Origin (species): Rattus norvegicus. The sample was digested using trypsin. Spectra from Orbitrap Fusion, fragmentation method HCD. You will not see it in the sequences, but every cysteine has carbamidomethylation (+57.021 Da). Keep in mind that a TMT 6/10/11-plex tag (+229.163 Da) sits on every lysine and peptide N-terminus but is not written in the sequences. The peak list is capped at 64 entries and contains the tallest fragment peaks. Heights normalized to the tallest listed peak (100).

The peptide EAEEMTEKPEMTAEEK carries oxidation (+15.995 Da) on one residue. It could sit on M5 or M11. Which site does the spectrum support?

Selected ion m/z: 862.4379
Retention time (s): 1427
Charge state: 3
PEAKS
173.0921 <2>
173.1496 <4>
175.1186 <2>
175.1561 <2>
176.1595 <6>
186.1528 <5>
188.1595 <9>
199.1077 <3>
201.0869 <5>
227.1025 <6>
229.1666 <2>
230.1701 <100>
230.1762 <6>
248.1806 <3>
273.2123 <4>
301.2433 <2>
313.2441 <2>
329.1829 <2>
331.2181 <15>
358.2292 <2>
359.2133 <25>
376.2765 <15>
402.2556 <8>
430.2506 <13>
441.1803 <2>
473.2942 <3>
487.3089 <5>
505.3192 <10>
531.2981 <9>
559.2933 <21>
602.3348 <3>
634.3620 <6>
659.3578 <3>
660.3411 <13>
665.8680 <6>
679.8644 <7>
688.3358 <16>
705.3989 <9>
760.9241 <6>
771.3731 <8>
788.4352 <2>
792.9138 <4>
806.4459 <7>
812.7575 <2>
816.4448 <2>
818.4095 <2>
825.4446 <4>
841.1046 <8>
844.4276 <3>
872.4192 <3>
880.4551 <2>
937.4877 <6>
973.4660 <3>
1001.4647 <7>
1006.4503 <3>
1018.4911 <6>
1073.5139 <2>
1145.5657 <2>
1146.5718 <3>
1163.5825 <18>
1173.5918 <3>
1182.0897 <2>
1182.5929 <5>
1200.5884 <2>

The site of modification is M5; the peptide is EAEEM[Oxidation]TEKPEMTAEEK. Modification at M5 explains y9++ at 760.9241, y6 at 937.4877 and y8 at 1163.5825; modification at M11 does not.

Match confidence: 99%
Fragment ions: 230.1701 intact tag | 359.2133 b1 | 559.2933 b3 | 1163.5825 y8 | 688.3358 b4 | 331.2181 a1 | 376.2765 y1 | 430.2506 b2 | 660.3411 a4 | 505.3192 y2 | 705.3989 y4 | 531.2981 a3 | 402.2556 a2 | 771.3731 b5-CH4SO | 841.1046 precursor-CH4SO+++ | 806.4459 y5 | 1001.4647 b7-CH4SO | 634.3620 y3 | 937.4877 y6 | 760.9241 y9++ | 227.1025 int. PE | 201.0869 int. AE | 487.3089 y2-H2O | 825.4446 y10++ | 199.1077 int. PE-CO | 872.4192 b6-CH4SO | 1146.5718 y8-H2O isotope | 173.0921 int. TA | 1145.5657 y8-H2O | 816.4448 y10-H2O++ | 788.4352 y5-H2O